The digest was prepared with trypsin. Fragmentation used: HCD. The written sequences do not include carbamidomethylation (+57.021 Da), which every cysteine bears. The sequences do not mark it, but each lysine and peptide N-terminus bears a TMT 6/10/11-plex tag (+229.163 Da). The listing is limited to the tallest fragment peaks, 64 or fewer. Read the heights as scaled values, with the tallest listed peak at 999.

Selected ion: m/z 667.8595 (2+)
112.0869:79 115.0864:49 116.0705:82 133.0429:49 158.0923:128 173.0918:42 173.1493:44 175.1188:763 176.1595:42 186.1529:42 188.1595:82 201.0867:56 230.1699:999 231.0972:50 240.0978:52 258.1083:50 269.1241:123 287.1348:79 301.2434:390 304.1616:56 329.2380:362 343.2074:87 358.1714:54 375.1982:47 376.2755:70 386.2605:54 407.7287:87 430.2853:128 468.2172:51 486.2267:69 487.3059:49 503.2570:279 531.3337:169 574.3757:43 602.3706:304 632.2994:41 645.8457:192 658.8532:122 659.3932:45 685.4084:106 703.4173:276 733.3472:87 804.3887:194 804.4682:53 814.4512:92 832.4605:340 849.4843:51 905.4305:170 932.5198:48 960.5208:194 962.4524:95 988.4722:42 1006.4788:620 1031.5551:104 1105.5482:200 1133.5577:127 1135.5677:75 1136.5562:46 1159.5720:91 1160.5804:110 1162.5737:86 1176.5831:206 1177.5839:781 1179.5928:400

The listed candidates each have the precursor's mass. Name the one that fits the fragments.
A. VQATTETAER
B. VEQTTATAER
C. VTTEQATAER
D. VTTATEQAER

D. Matching the b and y ions to the spectrum gives 8 for A, 8 for B, 12 for C and 17 for D.

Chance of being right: 0.99
Ion assignments: 175.1188: y_1, 304.1616: y_2, 375.1982: y_3, 503.2570: y_4, 632.2994: y_5, 733.3472: y_6, 804.3887: y_7, 905.4305: y_8, 1006.4788: y_9, 329.2380: b_1, 430.2853: b_2, 531.3337: b_3, 602.3706: b_4, 703.4173: b_5, 832.4605: b_6, 960.5208: b_7, 1031.5551: b_8, 158.0923: y_1-NH3, 287.1348: y_2-NH3, 358.1714: y_3-NH3, 486.2267: y_4-NH3, 988.4722: y_9-H2O, 685.4084: b_5-H2O, 814.4512: b_6-H2O, 301.2434: a_1, 574.3757: a_4, 804.4682: a_6, 932.5198: a_7, 658.8532: prec-H2O++, 173.0918: internal-TA, 201.0867: internal-AE, 231.0972: internal-TE, 240.0978: internal-EQ-H2O, 258.1083: internal-EQ, 112.0869: imm R-NH3, 230.1699: cleaved tag